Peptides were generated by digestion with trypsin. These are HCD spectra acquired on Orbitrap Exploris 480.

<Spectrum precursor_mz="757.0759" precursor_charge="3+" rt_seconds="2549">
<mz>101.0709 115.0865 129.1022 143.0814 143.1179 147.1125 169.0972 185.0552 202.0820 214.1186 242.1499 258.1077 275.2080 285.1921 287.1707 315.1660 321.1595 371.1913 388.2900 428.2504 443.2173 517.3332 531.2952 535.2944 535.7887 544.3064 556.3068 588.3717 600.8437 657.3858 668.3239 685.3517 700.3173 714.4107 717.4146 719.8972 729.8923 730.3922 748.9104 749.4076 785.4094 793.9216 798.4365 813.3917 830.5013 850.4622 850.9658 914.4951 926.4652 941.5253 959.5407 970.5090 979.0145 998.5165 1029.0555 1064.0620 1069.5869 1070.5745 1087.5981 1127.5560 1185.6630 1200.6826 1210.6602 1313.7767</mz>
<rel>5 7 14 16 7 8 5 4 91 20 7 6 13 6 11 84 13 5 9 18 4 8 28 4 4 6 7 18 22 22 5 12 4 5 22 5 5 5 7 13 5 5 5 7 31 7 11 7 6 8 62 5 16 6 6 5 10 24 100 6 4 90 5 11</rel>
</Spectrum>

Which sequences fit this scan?
  AAAVEQLQSWADKLNIPIC(+71.04)K [0.90]

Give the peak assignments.
531.2952 = y4+ | 214.1186 = b3+ | 979.0145 = y16++ | 143.0814 = b2+ | 129.1022 = y1-H2O+ | 321.1595 = y2+ | 850.9658 = y14++ 13C | 147.1125 = y1+ | 115.0865 = a2+ | 850.4622 = y14++ | 914.4951 = y15++ | 1064.0620 = y18++ | 785.4094 = y13-NH3++ | 101.0709 = Q immonium | 793.9216 = y13++ | 970.5090 = y16-NH3++ | 730.3922 = y12++ 13C | 729.8923 = y12++ | 1185.6630 = y10+

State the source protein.
Signal recognition particle-docking protein FtsY (Amuc_0425, B2UNF1), residues 123 to 142.